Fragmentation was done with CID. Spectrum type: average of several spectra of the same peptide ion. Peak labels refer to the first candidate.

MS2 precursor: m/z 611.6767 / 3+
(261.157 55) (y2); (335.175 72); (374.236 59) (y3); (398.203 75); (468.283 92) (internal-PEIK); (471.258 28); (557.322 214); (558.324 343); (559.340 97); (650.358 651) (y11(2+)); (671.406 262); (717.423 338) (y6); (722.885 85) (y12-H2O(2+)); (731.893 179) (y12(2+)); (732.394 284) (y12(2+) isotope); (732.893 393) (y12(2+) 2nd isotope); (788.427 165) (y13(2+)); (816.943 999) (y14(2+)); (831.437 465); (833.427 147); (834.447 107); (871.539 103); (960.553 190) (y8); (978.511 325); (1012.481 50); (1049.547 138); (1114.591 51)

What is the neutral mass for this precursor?
Applying (m/z − 1.00728) × 3 yields 1832.008 Da.

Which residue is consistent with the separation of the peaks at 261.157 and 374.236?
Taking the difference yields 113.079, in agreement with leucine or isoleucine (L/I), residue mass 113.084.

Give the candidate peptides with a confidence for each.
TVGIYPEIKDPVFINK, 0.99

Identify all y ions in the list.
y2, y3, y6, y8, y11, y12, y13 and y14.